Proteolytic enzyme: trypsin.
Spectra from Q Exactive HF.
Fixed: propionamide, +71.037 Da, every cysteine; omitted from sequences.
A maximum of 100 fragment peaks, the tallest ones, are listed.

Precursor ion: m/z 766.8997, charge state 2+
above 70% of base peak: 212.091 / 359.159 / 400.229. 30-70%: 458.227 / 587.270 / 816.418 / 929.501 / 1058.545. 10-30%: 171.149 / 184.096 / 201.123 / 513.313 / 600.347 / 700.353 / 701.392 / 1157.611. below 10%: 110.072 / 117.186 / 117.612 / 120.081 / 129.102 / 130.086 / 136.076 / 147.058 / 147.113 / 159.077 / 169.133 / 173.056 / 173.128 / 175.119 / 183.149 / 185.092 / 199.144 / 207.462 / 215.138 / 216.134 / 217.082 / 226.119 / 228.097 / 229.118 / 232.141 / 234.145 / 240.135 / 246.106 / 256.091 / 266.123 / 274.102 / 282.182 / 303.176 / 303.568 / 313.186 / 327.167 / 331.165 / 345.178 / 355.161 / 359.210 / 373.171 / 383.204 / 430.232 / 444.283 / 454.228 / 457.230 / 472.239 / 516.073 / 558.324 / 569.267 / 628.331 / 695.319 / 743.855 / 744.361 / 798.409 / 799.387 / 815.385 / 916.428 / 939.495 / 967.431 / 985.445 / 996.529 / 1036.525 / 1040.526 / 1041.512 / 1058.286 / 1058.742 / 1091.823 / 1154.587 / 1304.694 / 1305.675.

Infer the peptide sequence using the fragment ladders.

The precursor at m/z 766.8997, charge 2+, has a neutral mass of 1531.785 Da.

y ladder, read from the C-terminal end, beginning with water plus a proton (19.018):
y1 175.119: +156.101 = R
y2 232.141: +57.022 = G
y3 303.176: +71.035 = A
y4 400.229: +97.053 = P
y5 513.313: +113.084 = L/I
y6 600.347: +87.034 = S
y7 701.392: +101.045 = T
y8 816.418: +115.026 = D
y9 929.501: +113.083 = L/I
y10 1058.545: +129.044 = E
y11 1157.611: +99.066 = V
y12 1304.694: +147.083 = F
From: last y ion; to: whole peptide (MH+); difference: 228.10 = maybe D + L/I, or E + V, or M + P, or N + N; order not shown

Partial sequence: {228.10}FVELDTSLPAGR. Any L could be I.

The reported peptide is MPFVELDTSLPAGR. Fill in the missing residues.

The gap of 228.10 is MP, calculated 228.093.
Peptide mass: 1531.770 Da (calculated).

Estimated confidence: 0.90
Fragment assignments: imm. F 120.081, y1 175.119, int. PAG 226.119, y2 232.141, int. LPA 282.182, y3 303.176, y4-NH3 383.204, y4 400.229, b4-H2O 457.230, y5 513.313, y6 600.347, y7 701.392, y8-H2O 798.409, y8-NH3 799.387, y8 816.418, y9 929.501, y10-H2O 1040.526, y10-NH3 1041.512, y10 1058.545, y11 1157.611, y12 1304.694